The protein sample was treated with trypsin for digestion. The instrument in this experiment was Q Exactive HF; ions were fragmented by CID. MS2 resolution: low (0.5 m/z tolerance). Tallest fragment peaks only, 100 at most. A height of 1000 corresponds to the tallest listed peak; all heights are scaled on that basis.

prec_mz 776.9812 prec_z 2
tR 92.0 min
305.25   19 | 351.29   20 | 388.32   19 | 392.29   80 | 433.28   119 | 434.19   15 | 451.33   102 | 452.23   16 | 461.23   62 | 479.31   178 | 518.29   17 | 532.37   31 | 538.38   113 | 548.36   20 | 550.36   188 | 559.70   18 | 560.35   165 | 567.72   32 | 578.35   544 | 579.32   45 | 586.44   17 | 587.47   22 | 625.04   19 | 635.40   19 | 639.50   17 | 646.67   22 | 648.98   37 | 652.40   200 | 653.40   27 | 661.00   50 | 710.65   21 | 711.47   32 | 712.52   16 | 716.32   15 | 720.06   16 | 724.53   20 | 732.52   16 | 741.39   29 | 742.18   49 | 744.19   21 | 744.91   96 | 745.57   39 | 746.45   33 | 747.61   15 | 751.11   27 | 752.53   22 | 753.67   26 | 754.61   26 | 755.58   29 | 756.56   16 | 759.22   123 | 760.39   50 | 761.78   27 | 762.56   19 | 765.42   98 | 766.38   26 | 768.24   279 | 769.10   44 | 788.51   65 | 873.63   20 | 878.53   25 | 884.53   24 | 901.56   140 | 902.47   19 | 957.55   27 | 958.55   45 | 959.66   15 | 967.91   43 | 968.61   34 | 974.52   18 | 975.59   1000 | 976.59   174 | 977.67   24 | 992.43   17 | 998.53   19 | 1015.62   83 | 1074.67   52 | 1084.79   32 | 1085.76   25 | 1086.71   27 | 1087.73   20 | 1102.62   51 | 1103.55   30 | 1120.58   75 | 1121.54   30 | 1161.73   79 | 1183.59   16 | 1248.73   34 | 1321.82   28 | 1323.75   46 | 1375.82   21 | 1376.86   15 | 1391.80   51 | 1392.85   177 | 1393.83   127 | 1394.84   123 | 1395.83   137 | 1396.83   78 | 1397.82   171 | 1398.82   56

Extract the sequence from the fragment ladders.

Neutral mass 1551.948 Da (precursor m/z 776.9812, 2+).

We read the y series from the C-terminus, starting from water plus a proton (19.018):
y2 538.38: +519.36 = a gap that may be K(+304.21) + S (this step gives no order)
y3 652.40: +114.02 = N
y4 765.42: +113.02 = L/I
y5 878.53: +113.11 = L/I
y6 975.59: +97.06 = P
y ion 1161.73: +186.14 = a gap that may be W, or A + D, or E + G, or S + V (this step gives no order)
From the last y ion to the intact peptide (MH+): 391.23 = S with the terminal +304.21

b ions read from the N-terminal end; the starting point is a proton (1.007):
b1 392.29: +391.28 = S with the terminal +304.21
b2 479.31: +87.02 = S
b3 578.35: +99.04 = V
b5 788.51: +210.16 = a gap that may be L/I + P (this step gives no order)
b6 901.56: +113.05 = L/I
b7 1015.62: +114.06 = N
b8 1102.62: +87.00 = S
(MH+ - H2O) less the final b ion: 432.32 = K(+304.21)

Record: peptide [TMTpro]-SSVPLLNSK[TMTpro], matched; mass 1551.948 Da, calculated. Caveat: nothing in these steps tells L from I.

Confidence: 0.99
Marked peaks: 538.38 = y2, 652.40 = y3, 765.42 = y4, 878.53 = y5, 975.59 = y6, 1161.73 = y8, 392.29 = b1, 479.31 = b2, 578.35 = b3, 788.51 = b5, 901.56 = b6, 1015.62 = b7, 1102.62 = b8, 433.28 = y1-H2O, 957.55 = y6-H2O, 958.55 = y6-NH3, 461.23 = b2-H2O, 560.35 = b3-H2O, 550.36 = a3, 451.33 = y1 or a2, 768.24 = parent-H2O²⁺, 434.19 = y1-H2O+i, 579.32 = b3+i, 653.40 = y3+i, 766.38 = y4+i, 902.47 = b6+i, 959.66 = y6-NH3+i, 976.59 = y6+i, 1103.55 = b8+i